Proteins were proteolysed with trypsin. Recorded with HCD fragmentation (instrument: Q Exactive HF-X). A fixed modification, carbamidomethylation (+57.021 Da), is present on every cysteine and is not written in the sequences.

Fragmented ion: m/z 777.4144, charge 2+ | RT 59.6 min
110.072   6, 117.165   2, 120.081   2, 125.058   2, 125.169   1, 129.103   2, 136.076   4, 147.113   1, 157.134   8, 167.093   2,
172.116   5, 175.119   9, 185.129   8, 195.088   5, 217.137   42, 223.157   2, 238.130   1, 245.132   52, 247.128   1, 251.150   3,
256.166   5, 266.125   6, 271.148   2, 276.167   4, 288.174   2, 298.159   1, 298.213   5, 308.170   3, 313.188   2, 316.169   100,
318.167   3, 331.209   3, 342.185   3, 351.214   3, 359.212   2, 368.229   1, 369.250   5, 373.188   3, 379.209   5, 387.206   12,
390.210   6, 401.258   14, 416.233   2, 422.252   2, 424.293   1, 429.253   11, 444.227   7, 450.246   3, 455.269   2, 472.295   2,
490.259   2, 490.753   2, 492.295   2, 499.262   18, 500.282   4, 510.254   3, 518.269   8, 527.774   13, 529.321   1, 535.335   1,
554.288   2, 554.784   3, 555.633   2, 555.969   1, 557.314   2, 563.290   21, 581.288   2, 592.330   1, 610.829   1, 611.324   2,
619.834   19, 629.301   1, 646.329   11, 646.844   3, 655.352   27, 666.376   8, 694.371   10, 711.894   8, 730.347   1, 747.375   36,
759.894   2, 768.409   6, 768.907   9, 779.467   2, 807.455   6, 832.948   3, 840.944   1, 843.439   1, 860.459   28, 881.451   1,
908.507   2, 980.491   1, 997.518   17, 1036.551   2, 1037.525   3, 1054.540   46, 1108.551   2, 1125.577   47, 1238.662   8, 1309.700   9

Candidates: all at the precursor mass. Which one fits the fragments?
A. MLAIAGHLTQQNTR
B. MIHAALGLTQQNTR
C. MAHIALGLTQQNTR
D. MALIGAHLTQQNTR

The answer is MLAIAGHLTQQNTR, option A.

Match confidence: 99%
Assignments: 110.072: imm. H, 157.134: internal LA-CO, 167.093: internal GH-CO, 175.119: y1, 185.129: internal LA, 195.088: internal GH, 217.137: a2, 223.157: internal HL-CO, 245.132: b2, 251.150: internal HL, 256.166: internal AIA, 266.125: internal AGH, 276.167: y2, 288.174: a3, 298.159: b3-H2O, 298.213: internal LAI, 308.170: internal GHL, 313.188: internal AIAG, 316.169: b3, 369.250: internal LAIA, 379.209: internal IAGH, 390.210: y3, 401.258: a4, 429.253: b4, 490.259: y8-H2O²⁺, 490.753: y8-NH3²⁺, 499.262: y8²⁺, 518.269: y4, 527.774: y9²⁺, 554.288: y10-H2O²⁺, 554.784: y10-NH3²⁺, 557.314: b6, 563.290: y10²⁺, 610.829: y11-H2O²⁺, 611.324: y11-NH3²⁺, 619.834: y11²⁺, 629.301: y5-NH3, 646.329: y5, 646.844: y12-NH3²⁺, 655.352: y12²⁺, 666.376: a7, 694.371: b7, 711.894: y13²⁺, 730.347: y6-NH3, 747.375: y6, 768.409: parent-H2O²⁺, 768.907: parent-NH3²⁺, 807.455: b8, 843.439: y7-NH3, 860.459: y7, 908.507: b9, 980.491: y8-NH3, 997.518: y8, 1054.540: y9, 1108.551: y10-NH3, 1125.577: y10, 1238.662: y11, 1309.700: y12